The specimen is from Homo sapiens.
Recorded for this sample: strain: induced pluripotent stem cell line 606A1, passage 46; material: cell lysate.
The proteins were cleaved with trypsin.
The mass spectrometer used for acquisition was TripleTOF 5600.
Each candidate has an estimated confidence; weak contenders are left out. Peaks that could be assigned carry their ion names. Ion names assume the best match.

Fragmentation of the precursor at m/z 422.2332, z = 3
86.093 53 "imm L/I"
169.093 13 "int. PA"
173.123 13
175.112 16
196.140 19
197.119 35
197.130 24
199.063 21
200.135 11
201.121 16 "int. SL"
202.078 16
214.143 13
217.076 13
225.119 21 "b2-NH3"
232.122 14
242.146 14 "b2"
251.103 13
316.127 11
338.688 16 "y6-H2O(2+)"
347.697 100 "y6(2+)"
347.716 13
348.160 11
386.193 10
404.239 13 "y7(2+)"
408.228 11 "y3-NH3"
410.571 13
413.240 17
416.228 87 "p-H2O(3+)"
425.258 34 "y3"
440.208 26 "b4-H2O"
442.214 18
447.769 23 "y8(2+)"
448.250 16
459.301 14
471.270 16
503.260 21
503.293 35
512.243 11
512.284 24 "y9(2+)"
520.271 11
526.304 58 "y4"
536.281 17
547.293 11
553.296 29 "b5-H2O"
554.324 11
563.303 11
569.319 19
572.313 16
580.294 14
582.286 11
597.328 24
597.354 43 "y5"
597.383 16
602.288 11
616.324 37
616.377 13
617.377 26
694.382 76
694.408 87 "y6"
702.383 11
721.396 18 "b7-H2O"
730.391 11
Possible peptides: {"QLESLPATHIR": "high"}
Modifications: none | Formula: C55H93N17O17 | Precursor mass error: -12.4 ppm | Matched intensity: 48% | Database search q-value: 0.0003 | Species: Homo sapiens | Stretches of unproven order: Q1-L2, H9-R11